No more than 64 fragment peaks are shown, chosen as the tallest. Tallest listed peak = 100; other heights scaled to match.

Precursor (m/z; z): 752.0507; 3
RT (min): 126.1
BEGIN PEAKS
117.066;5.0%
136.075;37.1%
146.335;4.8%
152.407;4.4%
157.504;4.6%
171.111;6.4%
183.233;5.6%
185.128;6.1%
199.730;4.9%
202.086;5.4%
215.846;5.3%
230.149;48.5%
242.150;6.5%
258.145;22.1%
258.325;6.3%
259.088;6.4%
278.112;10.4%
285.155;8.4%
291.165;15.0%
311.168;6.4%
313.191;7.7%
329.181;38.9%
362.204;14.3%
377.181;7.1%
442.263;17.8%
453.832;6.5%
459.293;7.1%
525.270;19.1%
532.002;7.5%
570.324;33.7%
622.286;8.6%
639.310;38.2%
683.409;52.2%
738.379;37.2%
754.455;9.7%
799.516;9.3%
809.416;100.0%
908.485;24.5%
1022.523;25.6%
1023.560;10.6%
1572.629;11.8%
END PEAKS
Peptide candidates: {"(cam)-SIALQLAEEGYNVAVNYAGSK": 0.70}
Observed mass: 2253.130 Da
Peak labels: 117.066 = a1, 136.075 = Imm-Y, 185.128 = int(IA), 230.149 = a2, 242.150 = int(LQ), 258.145 = b2, 278.112 = int(YN), 285.155 = int(NVA), 291.165 = y3, 311.168 = b3-H2O, 329.181 = b3, 362.204 = y4, 377.181 = int(YNV), 442.263 = b4, 525.270 = y5, 570.324 = b5, 622.286 = y6-NH3, 639.310 = y6, 683.409 = b6, 738.379 = y7, 809.416 = y8, 908.485 = y9, 1022.523 = y10

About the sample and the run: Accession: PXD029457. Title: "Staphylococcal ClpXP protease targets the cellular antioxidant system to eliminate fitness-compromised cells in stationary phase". Sample: Staphylococcus aureus. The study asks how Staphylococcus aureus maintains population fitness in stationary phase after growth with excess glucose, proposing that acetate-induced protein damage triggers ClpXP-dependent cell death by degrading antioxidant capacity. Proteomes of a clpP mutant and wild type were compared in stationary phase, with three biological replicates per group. Digest: trypsin. The data come from Orbitrap Fusion Lumos.